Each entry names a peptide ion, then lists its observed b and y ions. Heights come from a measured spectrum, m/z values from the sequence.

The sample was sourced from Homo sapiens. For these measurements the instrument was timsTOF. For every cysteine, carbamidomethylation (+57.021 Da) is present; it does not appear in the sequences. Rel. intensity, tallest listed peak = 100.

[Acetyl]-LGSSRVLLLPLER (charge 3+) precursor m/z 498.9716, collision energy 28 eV
427.279 ... 100 [y7++]
476.813 ... 43 [y8++]
598.380 ... 39 [y10++]
641.896 ... 93 [y11++]
642.357 ... 72 [b6+]
853.551 ... 47 [y7+]
952.619 ... 21 [y8+]
1195.752 ... 49 [y10+]

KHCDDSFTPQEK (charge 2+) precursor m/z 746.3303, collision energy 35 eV
404.214 ... 38 [y3+]
951.442 ... 29 [y8+]
991.394 ... 38 [b8+]
1066.469 ... 30 [y9+]
1226.499 ... 100 [y10+]

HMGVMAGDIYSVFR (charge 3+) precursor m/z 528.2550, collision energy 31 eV
269.107 ... 40 [b2+]
322.187 ... 39 [y2+]
326.128 ... 21 [b3+]
425.197 ... 31 [b4+]
508.288 ... 25 [y4+]
556.237 ... 19 [b5+]
627.274 ... 19 [b6+]
671.351 ... 100 [y5+]
684.296 ... 23 [b7+]
784.435 ... 21 [y6+]
799.323 ... 14 [b8+]
899.462 ... 29 [y7+]
912.407 ... 38 [b9+]
956.484 ... 20 [y8+]
1027.521 ... 21 [y9+]
1075.470 ... 32 [b10+]

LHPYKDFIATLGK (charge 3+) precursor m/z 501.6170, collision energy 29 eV
204.134 ... 41 [y2+]
251.150 ... 91 [b2+]
317.218 ... 62 [y3+]
418.266 ... 65 [y4+]
489.303 ... 60 [y5+]
496.792 ... 81 [y9++]
578.324 ... 54 [y10++]
602.387 ... 40 [y6+]
626.850 ... 100 [y11++]
695.380 ... 36 [y12++]
749.456 ... 28 [y7+]
864.483 ... 67 [y8+]
992.578 ... 24 [y9+]
1155.641 ... 54 [y10+]

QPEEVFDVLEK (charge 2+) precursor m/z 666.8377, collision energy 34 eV
226.119 ... 24 [b2+]
276.155 ... 13 [y2+]
355.161 ... 11 [b3+]
389.239 ... 15 [y3+]
484.204 ... 13 [b4+]
488.308 ... 33 [y4+]
603.335 ... 42 [y5+]
750.403 ... 100 [y6+]
845.368 ... 8 [b7+]
849.472 ... 15 [y7+]
978.514 ... 6 [y8+]
1057.520 ... 8 [b9+]
1107.557 ... 16 [y9+]
1204.610 ... 7 [y10+]

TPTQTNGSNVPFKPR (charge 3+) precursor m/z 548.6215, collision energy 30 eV
272.172 ... 9 [y2+]
300.155 ... 15 [b3+]
322.698 ... 35 [y5++]
372.232 ... 10 [y6++]
400.267 ... 24 [y3+]
428.214 ... 13 [b4+]
501.280 ... 15 [y9++]
529.262 ... 15 [b5+]
547.335 ... 14 [y4+]
608.825 ... 22 [y11++]
643.305 ... 14 [b6+]
644.388 ... 100 [y5+]
672.855 ... 15 [y12++]
700.326 ... 10 [b7+]
723.378 ... 7 [y13++]
743.456 ... 7 [y6+]
787.358 ... 7 [b8+]
857.499 ... 22 [y7+]
901.401 ... 17 [b9+]
944.531 ... 6 [y8+]
1000.469 ... 8 [b10+]
1001.553 ... 9 [y9+]
1216.643 ... 9 [y11+]

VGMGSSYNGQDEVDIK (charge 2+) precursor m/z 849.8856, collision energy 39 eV
260.197 ... 100 [y2+]
345.159 ... 89 [b4+]
375.224 ... 34 [y3+]
432.191 ... 97 [b5+]
474.292 ... 49 [y4+]
519.223 ... 93 [b6+]
603.335 ... 36 [y5+]
682.286 ... 50 [b7+]
718.362 ... 40 [y6+]
796.329 ... 53 [b8+]
846.420 ... 47 [y7+]
853.351 ... 84 [b9+]
903.442 ... 34 [y8+]
981.409 ... 71 [b10+]
1017.485 ... 70 [y9+]
1180.548 ... 39 [y10+]
1267.580 ... 59 [y11+]
1354.612 ... 40 [y12+]
1411.634 ... 26 [y13+]
1439.574 ... 40 [b14+]
1552.658 ... 71 [b15+]
1599.696 ... 41 [y15+]

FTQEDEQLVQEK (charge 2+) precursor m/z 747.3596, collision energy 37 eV
249.123 ... 76 [b2+]
276.155 ... 49 [y2+]
377.182 ... 53 [b3+]
404.214 ... 100 [y3+]
503.282 ... 32 [y4+]
506.225 ... 45 [b4+]
616.366 ... 24 [y5+]
621.251 ... 24 [b5+]
744.425 ... 22 [y6+]
750.294 ... 39 [b6+]
873.468 ... 38 [y7+]
878.353 ... 20 [b7+]
988.495 ... 35 [y8+]
991.437 ... 24 [b8+]
1090.505 ... 21 [b9+]
1117.537 ... 60 [y9+]
1218.564 ... 20 [b10+]
1245.596 ... 52 [y10+]

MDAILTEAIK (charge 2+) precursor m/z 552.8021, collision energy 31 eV
247.075 ... 27 [b2+]
260.197 ... 5 [y2+]
318.112 ... 46 [b3+]
331.234 ... 9 [y3+]
431.196 ... 9 [b4+]
460.277 ... 7 [y4+]
544.280 ... 9 [b5+]
561.324 ... 21 [y5+]
645.328 ... 6 [b6+]
674.408 ... 100 [y6+]
787.492 ... 45 [y7+]
845.407 ... 5 [b8+]
858.529 ... 60 [y8+]
973.556 ... 45 [y9+]

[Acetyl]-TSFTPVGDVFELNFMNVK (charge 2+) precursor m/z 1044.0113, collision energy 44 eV
378.166 ... 78 [b3+]
479.214 ... 100 [b4+]
576.266 ... 83 [b5+]
675.335 ... 37 [b6+]
752.376 ... 62 [y6+]
847.383 ... 56 [b8+]
946.452 ... 28 [b9+]
1141.571 ... 71 [y9+]
1355.666 ... 55 [y11+]
1412.688 ... 37 [y12+]
1608.809 ... 53 [y14+]

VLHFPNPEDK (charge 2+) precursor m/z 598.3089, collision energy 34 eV
262.140 ... 52 [y2+]
350.219 ... 63 [b3+]
488.235 ... 100 [y4+]
497.287 ... 54 [b4+]
602.278 ... 51 [y5+]
699.331 ... 90 [y6+]
846.399 ... 24 [y7+]
934.478 ... 58 [b8+]
983.458 ... 64 [y8+]
1049.505 ... 81 [b9+]

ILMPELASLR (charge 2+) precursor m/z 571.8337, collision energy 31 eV
227.175 ... 18 [b2+]
358.216 ... 39 [b3+]
375.235 ... 10 [y3+]
446.272 ... 10 [y4+]
455.269 ... 17 [b4+]
559.356 ... 33 [y5+]
688.399 ... 29 [y6+]
697.395 ... 13 [b6+]
768.432 ... 23 [b7+]
785.452 ... 100 [y7+]
916.492 ... 52 [y8+]
1029.576 ... 19 [y9+]